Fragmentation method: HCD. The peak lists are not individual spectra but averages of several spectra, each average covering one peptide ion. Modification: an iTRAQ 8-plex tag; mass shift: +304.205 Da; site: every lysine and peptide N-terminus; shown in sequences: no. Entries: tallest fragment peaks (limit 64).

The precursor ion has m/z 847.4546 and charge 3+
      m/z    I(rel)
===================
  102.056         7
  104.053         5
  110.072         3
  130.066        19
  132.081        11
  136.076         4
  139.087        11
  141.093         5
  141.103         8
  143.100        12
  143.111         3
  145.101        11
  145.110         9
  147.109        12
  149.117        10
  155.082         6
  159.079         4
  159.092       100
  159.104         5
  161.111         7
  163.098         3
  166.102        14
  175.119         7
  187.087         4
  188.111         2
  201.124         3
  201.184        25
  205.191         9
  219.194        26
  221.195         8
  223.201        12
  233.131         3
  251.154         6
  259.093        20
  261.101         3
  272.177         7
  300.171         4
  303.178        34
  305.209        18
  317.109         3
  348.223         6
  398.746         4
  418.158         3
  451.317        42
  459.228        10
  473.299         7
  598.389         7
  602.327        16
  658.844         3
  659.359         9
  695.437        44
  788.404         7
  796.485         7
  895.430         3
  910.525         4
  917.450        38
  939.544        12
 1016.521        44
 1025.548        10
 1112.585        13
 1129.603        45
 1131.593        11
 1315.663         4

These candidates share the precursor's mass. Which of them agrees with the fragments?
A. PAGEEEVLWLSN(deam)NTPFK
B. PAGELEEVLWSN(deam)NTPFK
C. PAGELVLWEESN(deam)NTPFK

PAGEEEVLWLSN(deam)NTPFK, labeled A. Matched ions (b and y): 16 for A, 12 for B and 11 for C.

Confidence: good, 85%
Close rivals: PAGEEEVLWLSNN(deam)TPFK (speculative, 15%)
Annotated peaks for the first candidate: {"451.32": "y1", "598.39": "y2", "695.44": "y3", "348.22": "y3++", "796.49": "y4", "398.75": "y4++", "910.53": "y5", "1025.55": "y6", "1112.59": "y7", "473.30": "b2", "659.36": "b4", "788.40": "b5", "917.45": "b6", "1016.52": "b7", "1129.60": "b8", "1315.66": "b9", "201.12": "int. LS", "259.09": "int. EE", "272.18": "int. LW-CO", "300.17": "int. LW", "317.11": "int. SN(deam)N", "418.16": "int. SN(deam)NT", "102.06": "E immonium", "159.09": "W immonium", "305.21": "tag ion"}